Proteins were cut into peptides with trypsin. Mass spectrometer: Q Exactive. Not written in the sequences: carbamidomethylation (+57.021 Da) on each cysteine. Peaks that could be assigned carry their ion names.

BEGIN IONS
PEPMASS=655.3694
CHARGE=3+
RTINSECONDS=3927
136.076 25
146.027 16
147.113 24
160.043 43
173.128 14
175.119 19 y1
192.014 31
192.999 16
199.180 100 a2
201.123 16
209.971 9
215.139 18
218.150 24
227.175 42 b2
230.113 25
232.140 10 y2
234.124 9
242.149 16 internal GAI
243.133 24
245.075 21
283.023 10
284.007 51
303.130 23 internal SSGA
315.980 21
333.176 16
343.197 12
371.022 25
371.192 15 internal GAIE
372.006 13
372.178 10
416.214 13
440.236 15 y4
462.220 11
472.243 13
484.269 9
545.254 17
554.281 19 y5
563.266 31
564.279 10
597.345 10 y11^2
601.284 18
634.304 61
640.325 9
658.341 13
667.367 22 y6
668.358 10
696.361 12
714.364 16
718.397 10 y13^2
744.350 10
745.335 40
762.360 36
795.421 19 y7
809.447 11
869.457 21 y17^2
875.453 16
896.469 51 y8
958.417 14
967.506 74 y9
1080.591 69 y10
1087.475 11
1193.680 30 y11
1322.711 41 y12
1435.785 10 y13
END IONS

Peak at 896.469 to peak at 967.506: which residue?
The gap equals 71.037 and corresponds to alanine (A), which has a residue mass of 71.037.

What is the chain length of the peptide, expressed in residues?
Number of residues: 19.

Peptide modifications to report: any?
Nope.

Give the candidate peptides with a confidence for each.
ILSSGAIEILATQLNHAGR - high
Another precursor seems to contribute: TQLEELEDELQATEDAK (3+, m/z 654.65): 147.11 -> y1; 218.15 -> y2; 230.11 -> b2; 333.18 -> y3; 343.20 -> b3; 462.22 -> y4; 472.24 -> b4; 563.27 -> y5; 601.28 -> b5; 634.30 -> y6; 714.36 -> b6; 762.36 -> y7; 1087.48 -> b9